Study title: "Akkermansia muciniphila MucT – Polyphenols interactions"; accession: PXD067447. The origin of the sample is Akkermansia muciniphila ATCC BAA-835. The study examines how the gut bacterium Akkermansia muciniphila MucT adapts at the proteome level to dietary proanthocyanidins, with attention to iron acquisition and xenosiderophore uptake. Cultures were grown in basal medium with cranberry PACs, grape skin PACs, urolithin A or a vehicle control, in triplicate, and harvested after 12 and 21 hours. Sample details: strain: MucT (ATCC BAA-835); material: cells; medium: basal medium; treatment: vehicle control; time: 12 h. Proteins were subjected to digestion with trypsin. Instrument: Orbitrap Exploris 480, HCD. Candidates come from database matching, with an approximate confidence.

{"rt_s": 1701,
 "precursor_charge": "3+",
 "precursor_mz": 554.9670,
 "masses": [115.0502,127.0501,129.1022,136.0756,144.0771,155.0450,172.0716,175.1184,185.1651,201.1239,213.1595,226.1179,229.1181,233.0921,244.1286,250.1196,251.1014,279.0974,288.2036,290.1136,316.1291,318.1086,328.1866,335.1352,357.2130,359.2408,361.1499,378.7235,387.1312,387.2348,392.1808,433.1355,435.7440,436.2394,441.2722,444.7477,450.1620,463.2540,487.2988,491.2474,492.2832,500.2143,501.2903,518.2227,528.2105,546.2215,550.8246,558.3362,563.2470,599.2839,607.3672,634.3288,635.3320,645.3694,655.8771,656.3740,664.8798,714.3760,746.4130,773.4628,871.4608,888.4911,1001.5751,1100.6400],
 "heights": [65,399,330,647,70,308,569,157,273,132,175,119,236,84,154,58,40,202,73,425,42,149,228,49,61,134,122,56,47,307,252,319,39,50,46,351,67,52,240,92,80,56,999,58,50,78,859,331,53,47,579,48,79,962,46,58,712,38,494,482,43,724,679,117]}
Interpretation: GNYDLVLDKSAQALR (confident)
Modifications: none
Molecular formula: C72H119N21O24
Monoisotopic mass: 1661.8737 Da
Matched intensity: 86%
Bond coverage: 13 of 14
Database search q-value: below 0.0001
Peak annotations:
136.08: immonium Y
144.08: a2
155.05: b2-NH3
172.07: b2
175.12: y1
185.17: LV-CO internal
201.12: DL-CO internal
213.16: LV internal
229.12: DL internal
244.13: DK internal
251.10: YD-CO internal
279.10: YD internal
288.20: y2
318.11: b3-NH3
328.19: DLV internal
335.14: b3
357.21: LDK internal
359.24: y3
378.72: y7-NH3^2
387.23: y7^2
392.18: YDL internal
433.14: b4-NH3
435.74: y8-H2O^2
436.24: y8-NH3^2
441.27: DLVL internal
444.75: y8^2
450.16: b4
487.30: y4
491.25: YDLV internal
492.28: y9-H2O^2
501.29: y9^2
546.22: b5-NH3
550.82: y10^2
558.34: y5
563.25: b5
607.37: y11^2
645.37: y6
655.88: y12-H2O^2
656.37: y12-H2O^2+i
664.88: y12^2
746.41: y13^2
773.46: y7
871.46: y8-NH3
888.49: y8
1001.58: y9
1100.64: y10